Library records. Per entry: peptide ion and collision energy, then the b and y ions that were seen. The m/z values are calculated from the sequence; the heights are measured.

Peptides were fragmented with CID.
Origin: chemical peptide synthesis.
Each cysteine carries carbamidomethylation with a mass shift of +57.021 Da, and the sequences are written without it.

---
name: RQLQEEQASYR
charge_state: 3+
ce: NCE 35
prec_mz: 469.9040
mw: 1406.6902
Mz: [912.453, 882.395, 784.395, 753.353, 655.352, 626.302, 624.310, 617.297, 562.273, 535.765, 526.310, 505.731, 496.251, 492.249, 456.730, 441.701, 425.214, 398.251, 392.701, 377.180, 338.182, 328.180, 312.659, 285.167, 263.658, 248.629, 213.111, 199.629, 175.119]
RelativeIntensity: [1, 5, 12, 6, 16, 1, 54, 3, 3, 15, 28, 6, 80, 79, 100, 9, 55, 21, 76, 9, 12, 14, 17, 5, 10, 4, 1, 1, 3]
label: ["b7", "y7", "b6", "y6", "b5", "y10(2+)", "y5", "b10(2+)", "y9(2+)", "b9(2+)", "b4", "y8(2+)", "y4", "b8(2+)", "b7(2+)", "y7(2+)", "y3", "b3", "b6(2+)", "y6(2+)", "y2", "b5(2+)", "y5(2+)", "b2", "b4(2+)", "y4(2+)", "y3(2+)", "b3(2+)", "y1"]

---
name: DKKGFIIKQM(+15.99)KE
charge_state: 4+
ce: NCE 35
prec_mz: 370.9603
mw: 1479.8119
Mz: [905.512, 802.482, 792.428, 689.398, 683.400, 679.344, 619.352, 603.339, 576.314, 555.305, 551.249, 526.794, 465.792, 455.936, 453.260, 429.246, 423.191, 413.237, 402.562, 401.745, 396.718, 372.224, 370.539, 353.550, 345.203, 340.176, 310.864, 302.509, 288.661, 276.155, 276.128, 244.129, 227.120, 215.126, 212.099, 192.776, 186.616, 148.060, 138.581, 124.746]
RelativeIntensity: [1, 7, 2, 7, 1, 9, 5, 9, 4, 25, 10, 11, 18, 47, 70, 9, 9, 75, 9, 14, 100, 1, 1, 9, 20, 24, 3, 9, 8, 15, 15, 11, 7, 1, 3, 1, 2, 19, 1, 1]
label: ["y7", "b7", "y6", "b6", "y11(2+)", "y5", "y10(2+)", "b10(2+)", "b5", "y9(2+)", "y4", "y8(2+)", "b8(2+)", "y11(3+)", "y7(2+)", "b4", "y3", "y10(3+)", "b10(3+)", "b7(2+)", "y6(2+)", "b3", "y9(3+)", "b9(3+)", "b6(2+)", "y5(2+)", "b8(3+)", "y7(3+)", "b5(2+)", "y2", "y4(2+)", "b2", "y5(3+)", "b4(2+)", "y3(2+)", "b5(3+)", "b3(2+)", "y1", "y2(2+)", "b3(3+)"]

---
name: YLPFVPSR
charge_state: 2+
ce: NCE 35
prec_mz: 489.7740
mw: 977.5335
Mz: [815.477, 804.429, 717.397, 702.393, 620.344, 605.341, 521.276, 458.272, 408.242, 374.207, 359.204, 351.700, 303.174, 277.155, 262.151, 229.640, 175.119]
RelativeIntensity: [1, 1, 1, 42, 3, 2, 1, 3, 1, 1, 5, 100, 1, 17, 1, 1, 1]
label: ["y7", "b7", "b6", "y6", "b5", "y5", "b4", "y4", "y7(2+)", "b3", "y3", "y6(2+)", "y5(2+)", "b2", "y2", "y4(2+)", "y1"]